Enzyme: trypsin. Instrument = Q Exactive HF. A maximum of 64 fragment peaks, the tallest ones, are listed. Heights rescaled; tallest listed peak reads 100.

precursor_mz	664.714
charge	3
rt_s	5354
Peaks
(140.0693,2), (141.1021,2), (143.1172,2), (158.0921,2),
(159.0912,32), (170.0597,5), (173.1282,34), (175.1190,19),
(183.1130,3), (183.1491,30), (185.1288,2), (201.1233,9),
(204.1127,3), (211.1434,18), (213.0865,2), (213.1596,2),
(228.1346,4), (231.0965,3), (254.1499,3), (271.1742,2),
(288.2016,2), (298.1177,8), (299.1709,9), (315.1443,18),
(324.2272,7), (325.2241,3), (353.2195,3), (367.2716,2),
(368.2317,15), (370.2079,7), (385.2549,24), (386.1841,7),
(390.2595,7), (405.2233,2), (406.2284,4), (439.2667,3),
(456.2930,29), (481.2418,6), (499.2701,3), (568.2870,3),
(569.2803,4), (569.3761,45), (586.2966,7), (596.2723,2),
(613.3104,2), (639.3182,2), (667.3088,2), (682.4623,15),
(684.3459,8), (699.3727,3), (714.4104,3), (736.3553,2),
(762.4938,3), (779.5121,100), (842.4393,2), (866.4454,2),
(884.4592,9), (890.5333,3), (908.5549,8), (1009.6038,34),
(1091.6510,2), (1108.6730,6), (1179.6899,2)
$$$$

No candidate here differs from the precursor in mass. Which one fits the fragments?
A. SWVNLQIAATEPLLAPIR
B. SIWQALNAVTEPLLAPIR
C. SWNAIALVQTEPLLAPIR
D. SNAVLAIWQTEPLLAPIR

Result: B, SIWQALNAVTEPLLAPIR.

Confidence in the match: secure, 99%
Assignments: y(1)-NH3 = 158.09, immonium W = 159.09, a(2) = 173.13, y(1) = 175.12, b(2)-H2O = 183.11, internal PL-CO = 183.15, internal AL = 185.13, b(2) = 201.12, internal PL = 211.14, internal TE-H2O = 213.09, internal LN = 228.13, internal TE = 231.10, y(2)-NH3 = 271.17, y(2) = 288.20, internal ALN = 299.17, internal WQ = 315.14, internal PLL = 324.23, y(3)-NH3 = 368.23, internal ALNA = 370.21, y(3) = 385.25, internal WQA = 386.18, y(7)++ = 390.26, y(4)-NH3 = 439.27, y(4) = 456.29, b(5)-H2O = 568.29, y(5) = 569.38, b(5) = 586.30, y(6) = 682.46, b(6) = 699.37, y(7)-NH3 = 762.49, y(7) = 779.51, b(8)-H2O = 866.45, b(8) = 884.46, y(8) = 908.55, y(9) = 1009.60, y(10)-NH3 = 1091.65, y(10) = 1108.67